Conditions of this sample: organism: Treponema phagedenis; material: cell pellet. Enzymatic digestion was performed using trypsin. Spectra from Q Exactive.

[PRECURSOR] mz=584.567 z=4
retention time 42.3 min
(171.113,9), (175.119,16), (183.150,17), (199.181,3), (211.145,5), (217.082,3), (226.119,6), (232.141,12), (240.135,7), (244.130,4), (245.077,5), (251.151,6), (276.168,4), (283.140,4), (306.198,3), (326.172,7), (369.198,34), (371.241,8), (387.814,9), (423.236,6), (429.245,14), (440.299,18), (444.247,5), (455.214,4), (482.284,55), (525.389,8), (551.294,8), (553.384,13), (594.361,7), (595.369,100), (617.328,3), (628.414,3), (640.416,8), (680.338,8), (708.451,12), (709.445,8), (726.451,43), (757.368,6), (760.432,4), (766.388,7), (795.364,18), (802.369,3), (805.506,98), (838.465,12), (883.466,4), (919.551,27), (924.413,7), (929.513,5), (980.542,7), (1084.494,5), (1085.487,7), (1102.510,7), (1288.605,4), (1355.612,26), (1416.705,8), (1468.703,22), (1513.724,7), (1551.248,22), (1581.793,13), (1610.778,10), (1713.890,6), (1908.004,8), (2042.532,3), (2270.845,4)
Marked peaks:
175.119	y1
183.150	internal-PI-CO
211.145	internal-PI
217.082	internal-DE-CO
226.119	b2-H2O
232.141	y2
244.130	b2
245.077	internal-DE
251.151	internal-LH
283.140	b3-H2O
326.172	internal-PID
369.198	y3
429.245	b4
455.214	internal-PIDE
482.284	y4
595.369	y5
708.451	y6
757.368	b13-NH3^2+
805.506	y7
919.551	y8
1288.605	b11
1416.705	b12
1513.724	b13-NH3
1610.778	b14-NH3
Match: KDGKPIDEFEEKNPLLLHGR
ID confidence: 99%
Competing matches: none found
Modifications: none | Calculated mass: 2334.2332 Da | Matched intensity: 56%
Probable co-eluting peptide: RGIIISSTEDEQFTR/3 at m/z 584.64, with y2 276.168, y3 423.236, b4 440.299, y4 551.294, b5 553.384, b6 640.416, y5 680.338, y6 795.364, y7 924.413